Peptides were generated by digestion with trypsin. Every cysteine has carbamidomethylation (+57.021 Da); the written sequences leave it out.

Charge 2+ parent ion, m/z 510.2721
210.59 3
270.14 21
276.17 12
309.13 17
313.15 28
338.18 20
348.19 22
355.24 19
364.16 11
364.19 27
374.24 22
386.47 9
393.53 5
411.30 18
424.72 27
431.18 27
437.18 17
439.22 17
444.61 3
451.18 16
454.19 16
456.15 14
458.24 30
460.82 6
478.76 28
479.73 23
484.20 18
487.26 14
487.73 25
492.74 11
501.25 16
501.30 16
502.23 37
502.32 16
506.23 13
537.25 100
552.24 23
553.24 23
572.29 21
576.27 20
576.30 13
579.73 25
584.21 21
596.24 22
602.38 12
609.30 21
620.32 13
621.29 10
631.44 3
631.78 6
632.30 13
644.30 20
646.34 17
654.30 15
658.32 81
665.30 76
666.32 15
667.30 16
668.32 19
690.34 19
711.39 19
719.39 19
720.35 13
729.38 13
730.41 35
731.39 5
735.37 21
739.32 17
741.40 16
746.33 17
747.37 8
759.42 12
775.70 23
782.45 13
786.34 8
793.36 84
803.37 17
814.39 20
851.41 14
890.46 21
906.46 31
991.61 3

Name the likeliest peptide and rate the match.
LLQQCTTR (prob. 95%)

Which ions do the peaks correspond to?
537.25,y4
793.36,y6
665.30,y5
906.46,y7
355.24,b3
276.17,y2

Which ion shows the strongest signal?
The ion at m/z 537.25 is y4, corresponding to the last 4 residues (CTTR), charge 1+.

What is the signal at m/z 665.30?
m/z 665.30 is y5: the last 5 residues (QCTTR), charge 1+.

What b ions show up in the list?
b3.

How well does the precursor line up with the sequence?
The calculated m/z is 510.2688, so the error is +6.5 ppm.